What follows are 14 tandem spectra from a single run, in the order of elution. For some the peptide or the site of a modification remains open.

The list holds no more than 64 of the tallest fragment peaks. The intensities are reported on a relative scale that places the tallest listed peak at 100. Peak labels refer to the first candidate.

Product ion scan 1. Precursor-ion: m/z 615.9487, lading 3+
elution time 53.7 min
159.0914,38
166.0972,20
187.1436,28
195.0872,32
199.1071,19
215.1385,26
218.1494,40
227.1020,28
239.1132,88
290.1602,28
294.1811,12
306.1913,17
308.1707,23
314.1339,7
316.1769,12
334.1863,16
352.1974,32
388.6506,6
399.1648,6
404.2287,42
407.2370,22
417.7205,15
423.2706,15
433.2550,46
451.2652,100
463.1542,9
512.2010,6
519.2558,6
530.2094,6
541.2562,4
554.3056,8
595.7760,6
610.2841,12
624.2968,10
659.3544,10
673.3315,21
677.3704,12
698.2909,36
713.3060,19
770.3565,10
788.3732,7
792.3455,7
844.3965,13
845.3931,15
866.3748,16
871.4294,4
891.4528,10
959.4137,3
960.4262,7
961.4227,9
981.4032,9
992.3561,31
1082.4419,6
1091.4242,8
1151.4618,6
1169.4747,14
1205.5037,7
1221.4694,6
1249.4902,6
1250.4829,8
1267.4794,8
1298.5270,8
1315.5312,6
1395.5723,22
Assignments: immonium W (159.09), int TI-CO (187.14), int PE-CO (199.11), int TI (215.14), y2 (218.15), int PE (227.10), b2 (239.11), int PES (314.13), b3-H2O (334.19), b3 (352.20), int PDW (399.16), y3 (404.23), a4 (423.27), b4-H2O (433.26), b4 (451.27), y4 (519.26), b6-H2O (659.35), y6 (673.33), y13^2 (698.29), y8 (844.40), y9 (981.40), y10 (1082.44), y11-H2O (1151.46), y11 (1169.47), y12 (1298.53), y13 (1395.57)
Candidates:
1) HTIVPESTDGNGPDWAK, carrying a sodium ion in place of a proton (+21.982 Da) at an undetermined site [0.90]

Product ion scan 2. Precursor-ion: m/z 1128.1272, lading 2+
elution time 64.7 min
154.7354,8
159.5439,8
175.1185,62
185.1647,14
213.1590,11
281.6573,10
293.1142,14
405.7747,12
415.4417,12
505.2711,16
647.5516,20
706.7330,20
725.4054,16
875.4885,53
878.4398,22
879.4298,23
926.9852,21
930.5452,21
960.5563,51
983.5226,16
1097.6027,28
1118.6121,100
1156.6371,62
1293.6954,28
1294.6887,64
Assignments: y1 (175.12), a2 (185.16), b2 (213.16), int YE (293.11), b4 (505.27), y12^2 (725.41), b16^2 (926.99), y8 (930.55), b8 (960.56), b17^2 (983.52), b9 (1097.60), prec-NH3^2 (1118.61), y10 (1156.64), y11 (1293.70), y11 M+1 (1294.69)
Candidates:
1) LVYEISVRHPESSQQVILR isolated at M+2 [0.99]
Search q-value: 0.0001

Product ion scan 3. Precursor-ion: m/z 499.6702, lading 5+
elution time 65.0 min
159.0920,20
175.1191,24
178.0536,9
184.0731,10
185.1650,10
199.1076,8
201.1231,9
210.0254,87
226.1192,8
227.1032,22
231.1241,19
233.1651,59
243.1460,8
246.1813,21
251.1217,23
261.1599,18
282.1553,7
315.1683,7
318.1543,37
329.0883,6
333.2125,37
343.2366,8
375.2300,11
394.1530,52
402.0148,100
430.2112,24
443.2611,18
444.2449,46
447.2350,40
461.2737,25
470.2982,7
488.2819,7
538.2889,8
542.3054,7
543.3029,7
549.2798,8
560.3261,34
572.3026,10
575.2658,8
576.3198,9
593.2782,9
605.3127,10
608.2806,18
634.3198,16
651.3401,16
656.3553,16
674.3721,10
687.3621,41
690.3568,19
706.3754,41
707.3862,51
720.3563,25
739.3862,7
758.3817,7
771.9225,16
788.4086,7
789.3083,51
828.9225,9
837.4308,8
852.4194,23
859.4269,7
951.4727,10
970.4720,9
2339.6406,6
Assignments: b2-NH3 (226.12), b2 (243.15), y2 (246.18), b3-H2O (282.16), int QSV (315.17), y3 (333.21), b4-NH3 (430.21), y4-H2O (443.26), y4-NH3 (444.24), b4 (447.24), y4 (461.27), b5-H2O (542.31), b5-NH3 (543.30), b5 (560.33), y5-H2O (572.30), y11-H2O^2 (656.36), y6 (687.36), b6-NH3 (690.36), b12-H2O^2 (706.38), b6 (707.39), b13^2 (771.92), y7 (788.41), y14-NH3^2 (828.92), y14^2 (837.43), y8 (951.47)
Candidates:
1) KNGFLFIQTDKHIYTPEQSVK isolated at M+1 [0.99]
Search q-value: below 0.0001

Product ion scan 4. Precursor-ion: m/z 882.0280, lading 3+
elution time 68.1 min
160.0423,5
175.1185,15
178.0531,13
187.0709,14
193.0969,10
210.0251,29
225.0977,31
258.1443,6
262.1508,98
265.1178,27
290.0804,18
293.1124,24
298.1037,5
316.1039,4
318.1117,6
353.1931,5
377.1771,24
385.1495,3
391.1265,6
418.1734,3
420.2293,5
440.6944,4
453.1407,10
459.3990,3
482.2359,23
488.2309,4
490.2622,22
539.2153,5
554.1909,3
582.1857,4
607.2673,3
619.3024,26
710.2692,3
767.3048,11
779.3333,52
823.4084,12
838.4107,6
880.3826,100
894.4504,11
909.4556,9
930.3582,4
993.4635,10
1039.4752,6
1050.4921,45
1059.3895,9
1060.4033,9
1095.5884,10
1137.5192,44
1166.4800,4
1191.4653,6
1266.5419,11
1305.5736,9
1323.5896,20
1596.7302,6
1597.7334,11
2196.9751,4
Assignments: y1 (175.12), int EG (187.07), int EK (258.14), y2 (262.15), a2 (265.12), int EC[Carbamidomethyl] (290.08), b2 (293.11), int MEG (318.11), y3 (377.18), int TC[Carbamidomethyl]E (391.13), int C[Carbamidomethyl]EK (418.17), y7^2 (440.69), b3 (453.14), y8-H2O^2 (488.23), y4 (490.26), a4 (554.19), b4 (582.19), y5 (619.30), b6 (767.30), y6 (779.33), y7 (880.38), b7 (930.36), y8 (993.46), y9 (1050.49), y10 (1137.52), y20-H2O^2 (1166.48), y12-H2O (1305.57), y12 (1323.59)
Candidates:
1) YEC[Carbamidomethyl]EKGYEMEGESGLTC[Carbamidomethyl]EIDSR isolated at M+2 [0.99]
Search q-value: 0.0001

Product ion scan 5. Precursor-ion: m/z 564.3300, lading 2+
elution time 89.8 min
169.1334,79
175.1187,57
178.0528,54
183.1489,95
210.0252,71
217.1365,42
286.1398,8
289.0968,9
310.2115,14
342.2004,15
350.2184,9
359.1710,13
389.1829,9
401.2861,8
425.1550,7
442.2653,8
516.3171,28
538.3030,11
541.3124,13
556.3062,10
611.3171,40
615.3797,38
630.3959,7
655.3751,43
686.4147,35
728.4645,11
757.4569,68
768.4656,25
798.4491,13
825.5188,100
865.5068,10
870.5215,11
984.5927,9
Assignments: y1 (175.12), int GLD (286.14), int LDI (342.20), y3 (401.29), y4 (516.32), y6 (686.41), y7 (757.46), y9 (984.59)
Candidates:
1) AANLAGLDILR isolated at M+1 [0.85]
2) AAN[Deamidated]LAGLDILR [0.05]
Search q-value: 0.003

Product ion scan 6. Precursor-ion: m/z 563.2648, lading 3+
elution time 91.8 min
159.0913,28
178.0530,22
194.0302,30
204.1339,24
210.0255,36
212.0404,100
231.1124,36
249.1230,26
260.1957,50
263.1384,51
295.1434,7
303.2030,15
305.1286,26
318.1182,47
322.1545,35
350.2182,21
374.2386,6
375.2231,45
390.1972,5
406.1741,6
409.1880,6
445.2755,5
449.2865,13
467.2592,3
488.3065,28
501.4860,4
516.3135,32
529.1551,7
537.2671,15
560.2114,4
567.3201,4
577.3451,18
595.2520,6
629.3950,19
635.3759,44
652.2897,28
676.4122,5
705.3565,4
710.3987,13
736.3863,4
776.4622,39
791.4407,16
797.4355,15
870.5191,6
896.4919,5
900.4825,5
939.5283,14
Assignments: y2 (204.13), b2 (295.14), y4 (390.20), b3 (409.19), y5 (537.27), b5 (595.25), y6 (652.29)
Candidates:
1) FFNADINNVDFADGK isolated at M+1 [0.90]
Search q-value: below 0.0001

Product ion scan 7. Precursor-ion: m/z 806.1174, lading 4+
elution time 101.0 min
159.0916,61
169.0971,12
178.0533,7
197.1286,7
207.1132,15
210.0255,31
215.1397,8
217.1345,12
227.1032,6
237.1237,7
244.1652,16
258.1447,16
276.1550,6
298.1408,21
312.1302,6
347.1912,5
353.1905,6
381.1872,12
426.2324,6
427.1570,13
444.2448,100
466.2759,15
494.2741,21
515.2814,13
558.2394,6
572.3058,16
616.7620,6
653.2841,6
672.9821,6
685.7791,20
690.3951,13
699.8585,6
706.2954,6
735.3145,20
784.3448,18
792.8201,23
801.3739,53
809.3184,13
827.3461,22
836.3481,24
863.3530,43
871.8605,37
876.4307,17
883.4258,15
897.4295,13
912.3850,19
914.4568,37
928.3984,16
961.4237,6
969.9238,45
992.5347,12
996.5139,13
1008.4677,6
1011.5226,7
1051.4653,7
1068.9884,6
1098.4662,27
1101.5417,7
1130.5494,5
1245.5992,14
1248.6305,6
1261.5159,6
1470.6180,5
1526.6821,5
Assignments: immonium W (159.09), int AP (169.10), int IT-H2O (197.13), int IT (215.14), y5^2 (258.14), y2 (276.16), int PAE (298.14), b3 (312.13), y3 (347.19), y4-H2O (426.23), b4 (427.16), y4 (444.24), y5 (515.28), y6 (572.31), b12^2 (685.78), b13^2 (735.31), y8-NH3 (784.34), b14^2 (792.82), y8 (801.37), b8 (809.32), b15^2 (836.35), b16-NH3^2 (863.35), b16^2 (871.86), y9-NH3 (897.43), y9 (914.46), b17^2 (928.40), b18-H2O^2 (969.92), y11-H2O (1245.60)
Candidates:
1) SSHDSGTHYHFNVDSAITYWLDNGAPAEK isolated at M+2 [0.99]
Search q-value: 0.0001

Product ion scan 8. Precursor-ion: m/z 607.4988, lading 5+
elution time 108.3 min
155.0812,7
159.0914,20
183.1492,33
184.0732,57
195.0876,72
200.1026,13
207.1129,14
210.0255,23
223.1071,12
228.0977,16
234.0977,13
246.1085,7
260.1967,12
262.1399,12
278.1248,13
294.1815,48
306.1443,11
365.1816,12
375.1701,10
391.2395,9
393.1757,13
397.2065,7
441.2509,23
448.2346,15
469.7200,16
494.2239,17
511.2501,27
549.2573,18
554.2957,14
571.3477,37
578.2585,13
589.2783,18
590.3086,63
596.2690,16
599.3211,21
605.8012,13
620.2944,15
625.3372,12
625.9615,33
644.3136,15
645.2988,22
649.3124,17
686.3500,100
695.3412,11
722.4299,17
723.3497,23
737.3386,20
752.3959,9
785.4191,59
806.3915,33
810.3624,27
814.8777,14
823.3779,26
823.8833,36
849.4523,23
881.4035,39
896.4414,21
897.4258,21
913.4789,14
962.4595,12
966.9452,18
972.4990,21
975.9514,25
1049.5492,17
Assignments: immonium W (159.09), b2 (195.09), int SSA-H2O (228.10), int SSA (246.11), b3-H2O (278.12), y2 (294.18), int GFT (306.14), int SSAF (393.18), y3 (441.25), y8-H2O^2 (448.23), b14^3 (549.26), y5 (599.32), b11^2 (644.31), y6 (686.35), b6 (737.34), y7 (785.42), b14-NH3^2 (814.88), b14^2 (823.38), b14^2 M+1 (823.88), y8-NH3 (896.44), y8 (913.48), b26^3 (962.46), b17-H2O^2 (966.95), b17^2 (975.95)
Candidates:
1) GHTFFFKGDHLWN[Deamidated]GFTGPAQVSSAFFK isolated at M+2 [0.90]

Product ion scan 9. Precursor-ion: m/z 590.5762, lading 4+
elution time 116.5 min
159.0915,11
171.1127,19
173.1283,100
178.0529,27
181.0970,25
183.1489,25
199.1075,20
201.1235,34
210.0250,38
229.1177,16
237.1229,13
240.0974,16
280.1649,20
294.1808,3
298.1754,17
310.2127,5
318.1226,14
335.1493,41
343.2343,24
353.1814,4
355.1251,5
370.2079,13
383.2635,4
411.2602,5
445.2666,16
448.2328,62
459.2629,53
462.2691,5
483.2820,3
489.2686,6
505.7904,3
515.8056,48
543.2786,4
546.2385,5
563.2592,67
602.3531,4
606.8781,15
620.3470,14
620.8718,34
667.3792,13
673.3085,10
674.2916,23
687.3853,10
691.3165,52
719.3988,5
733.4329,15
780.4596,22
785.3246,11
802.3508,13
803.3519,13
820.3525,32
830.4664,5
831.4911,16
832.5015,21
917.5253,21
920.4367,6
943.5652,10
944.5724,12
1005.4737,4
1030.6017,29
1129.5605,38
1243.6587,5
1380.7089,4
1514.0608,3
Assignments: int PT-CO (171.11), a2 (173.13), int PT-H2O (181.10), int PT (199.11), b2 (201.12), int VE (229.12), b3-H2O (280.16), b3 (298.18), int PIV (310.21), y2-NH3 (318.12), y2 (335.15), int LQQ (370.21), int LPTV (411.26), y3 (448.23), y4-NH3 (546.24), y4 (563.26), int PTVLQQ (667.38), y5-H2O (673.31), y5-NH3 (674.29), y5 (691.32), y6-H2O (802.35), y6-H2O M+1 (803.35), y6 (820.35), y9 (1129.56)
Candidates:
1) SLPTVLQQIHLPIVEQDIC[Carbamidomethyl]R [0.90]
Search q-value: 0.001

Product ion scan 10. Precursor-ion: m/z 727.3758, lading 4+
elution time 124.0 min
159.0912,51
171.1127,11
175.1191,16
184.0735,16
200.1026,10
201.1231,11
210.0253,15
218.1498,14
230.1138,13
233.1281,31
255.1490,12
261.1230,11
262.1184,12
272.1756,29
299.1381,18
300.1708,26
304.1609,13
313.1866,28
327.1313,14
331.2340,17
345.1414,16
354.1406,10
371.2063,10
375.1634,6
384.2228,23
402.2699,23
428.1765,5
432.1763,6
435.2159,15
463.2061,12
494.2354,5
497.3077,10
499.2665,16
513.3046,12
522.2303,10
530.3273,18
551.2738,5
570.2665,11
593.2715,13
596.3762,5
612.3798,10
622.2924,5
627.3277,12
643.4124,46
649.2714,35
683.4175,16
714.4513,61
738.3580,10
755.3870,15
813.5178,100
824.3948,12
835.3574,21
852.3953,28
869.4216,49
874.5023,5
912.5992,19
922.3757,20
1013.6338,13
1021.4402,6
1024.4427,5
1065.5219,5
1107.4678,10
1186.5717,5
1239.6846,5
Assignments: immonium W (159.09), int VA (171.11), int AQ (200.10), y2-NH3 (201.12), y2 (218.15), int TQ (230.11), int PY-CO (233.13), int PY (261.12), int GGF (262.12), a2 (272.18), b2 (300.17), int LAQ (313.19), int TQD-H2O (327.13), y3 (331.23), int TQD (345.14), b3 (371.21), int NPY (375.16), int ALQA (384.22), y4 (402.27), b4 (499.27), y5-NH3 (513.30), y5 (530.33), int PYGGFA (593.27), b5 (627.33), y6 (643.41), y7 (714.45), b6-NH3 (738.36), b6 (755.39), y8 (813.52), b7-NH3 (852.40), b7 (869.42), y9 (912.60), y10 (1013.63), b10 (1186.57), y12-NH3 (1239.68)
Candidates:
1) WLAQQQNPYGGFASTQDTVVALQALAK isolated at M+1 [0.95]
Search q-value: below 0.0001

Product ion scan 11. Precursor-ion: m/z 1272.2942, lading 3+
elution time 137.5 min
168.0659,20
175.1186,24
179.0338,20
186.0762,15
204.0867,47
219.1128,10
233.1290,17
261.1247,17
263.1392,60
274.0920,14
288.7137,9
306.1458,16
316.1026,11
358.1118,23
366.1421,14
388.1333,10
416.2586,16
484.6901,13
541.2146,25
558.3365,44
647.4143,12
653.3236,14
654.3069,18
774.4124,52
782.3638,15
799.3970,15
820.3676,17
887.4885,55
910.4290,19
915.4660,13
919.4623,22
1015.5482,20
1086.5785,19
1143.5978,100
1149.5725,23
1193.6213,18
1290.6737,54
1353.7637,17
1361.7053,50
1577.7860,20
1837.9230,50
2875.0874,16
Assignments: y1 (175.12), int AF (219.11), int PY-CO (233.13), int PY (261.12), y4 (416.26), b5-NH3 (541.21), y6 (558.34), b6-H2O (653.32), b6-NH3 (654.31), y8 (774.41), b7-NH3 (782.36), b7 (799.40), y9 (887.49), b8-NH3 (910.43), y18^2 (919.46), y10 (1015.55), y11 (1086.58), y12 (1143.60), y13 (1290.67), y14 (1361.71), y16 (1577.79), y18 (1837.92)
Candidates:
1) QSLDNLQQYAQTTSQSLAPYSEAFGAQLTDAAAAVR [0.90]
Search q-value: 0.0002

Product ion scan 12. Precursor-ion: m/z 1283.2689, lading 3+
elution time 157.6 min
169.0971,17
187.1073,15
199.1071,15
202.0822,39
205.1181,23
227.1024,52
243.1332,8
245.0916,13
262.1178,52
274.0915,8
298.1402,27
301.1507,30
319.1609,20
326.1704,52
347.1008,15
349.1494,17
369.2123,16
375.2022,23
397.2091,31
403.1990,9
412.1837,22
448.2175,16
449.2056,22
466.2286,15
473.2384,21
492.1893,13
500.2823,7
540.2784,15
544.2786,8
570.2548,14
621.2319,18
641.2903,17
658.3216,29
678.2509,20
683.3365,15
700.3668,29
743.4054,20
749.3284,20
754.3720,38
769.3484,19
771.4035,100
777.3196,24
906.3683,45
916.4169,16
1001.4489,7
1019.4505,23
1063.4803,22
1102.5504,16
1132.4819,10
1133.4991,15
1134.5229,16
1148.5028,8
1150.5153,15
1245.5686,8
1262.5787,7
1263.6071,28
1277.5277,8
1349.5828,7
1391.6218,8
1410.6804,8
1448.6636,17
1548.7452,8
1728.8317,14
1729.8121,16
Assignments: b2 (169.10), y2-H2O (187.11), y2 (205.12), b3 (298.14), y3-H2O (301.15), y3 (319.16), int PEV (326.17), int C[Carbamidomethyl]EG (347.10), int FNS (349.15), a4 (369.21), int FNL (375.20), b4 (397.21), int PEGQ (412.18), y4-H2O (448.22), y4-NH3 (449.21), y4 (466.23), int PEVF (473.24), int PSFC[Carbamidomethyl] (492.19), int PEGQK (540.28), b5 (544.28), int PSFC[Carbamidomethyl]E (621.23), b6-NH3 (641.29), b6 (658.32), int PSFC[Carbamidomethyl]EG (678.25), int PEVFNL (700.37), a7 (743.41), b7-NH3 (754.37), b7 (771.40), b10 (1102.55), b11-NH3 (1245.57), b11 (1262.58), b12 (1391.62), b13 (1448.66), y15 (1728.83)
Candidates:
1) APEVFNLPSFC[Carbamidomethyl]EGVELEEAPEGQKNDFFSLFNSV isolated at M+1 [0.85]
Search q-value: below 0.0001

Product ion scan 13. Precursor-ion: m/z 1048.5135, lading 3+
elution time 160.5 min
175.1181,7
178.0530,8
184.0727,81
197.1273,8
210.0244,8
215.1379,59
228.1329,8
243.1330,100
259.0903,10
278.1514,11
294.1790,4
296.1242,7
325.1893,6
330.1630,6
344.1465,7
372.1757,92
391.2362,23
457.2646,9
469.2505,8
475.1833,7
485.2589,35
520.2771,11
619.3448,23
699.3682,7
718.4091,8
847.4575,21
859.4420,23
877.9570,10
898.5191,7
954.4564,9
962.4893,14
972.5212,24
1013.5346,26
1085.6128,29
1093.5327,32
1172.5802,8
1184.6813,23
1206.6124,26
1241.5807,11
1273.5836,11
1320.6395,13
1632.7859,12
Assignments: a2 (215.14), int NI (228.13), b2 (243.13), int EE (259.09), y2 (278.15), int DEV (344.15), b3 (372.18), y3 (391.24), a4 (457.26), int MDEV (475.18), b4 (485.26), y4 (520.28), y5 (619.34), y6 (718.41), y7 (847.46), b8 (962.49), y9 (1093.53), y10 (1206.61), y11 (1320.64)
Candidates:
1) IEEILSNYEVEKM[Oxidation]VENIMDEVVEIMK isolated at M+1 [0.80]
2) IEEILSN[Deamidated]YEVEKM[Oxidation]VENIMDEVVEIMK [0.15]

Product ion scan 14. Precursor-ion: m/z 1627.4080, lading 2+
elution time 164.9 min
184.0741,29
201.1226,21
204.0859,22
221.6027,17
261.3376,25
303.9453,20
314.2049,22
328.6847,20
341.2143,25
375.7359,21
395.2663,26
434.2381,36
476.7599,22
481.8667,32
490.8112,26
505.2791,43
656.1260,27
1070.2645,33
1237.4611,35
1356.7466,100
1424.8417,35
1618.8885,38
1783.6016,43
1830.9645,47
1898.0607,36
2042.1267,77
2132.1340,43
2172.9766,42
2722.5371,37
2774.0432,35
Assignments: b2 (201.12), b3 (314.20), int VGLA (341.21), int PLIA (395.27), y4 (434.24), y5 (505.28), b13 (1356.75), y14 (1424.84), prec-NH3^2 (1618.89), y19 (1898.06), b20 (2042.13), y21 (2132.13)
Candidates:
1) SLILVGLAQNLPDSTLGDLVPLIAEALAMGVK with a sodium ion in place of a proton (+21.982 Da); the site is not settled [0.40]

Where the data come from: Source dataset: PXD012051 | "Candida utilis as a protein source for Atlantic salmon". The sample derives from Salmo salar. Atlantic salmon were fed a fishmeal control diet or diets with soybean meal and/or Candida utilis yeast to study distal intestine responses and plasma proteome changes. Plasma from four fish per diet (fishmeal, soybean meal, soybean meal plus 200 g/kg C. utilis, fishmeal plus 200 g/kg C. utilis) was sampled after 30 days of feeding and analysed by label-free proteomics. The sample: material: blood plasma. For digestion, trypsin was used. Data acquired on Q Exactive.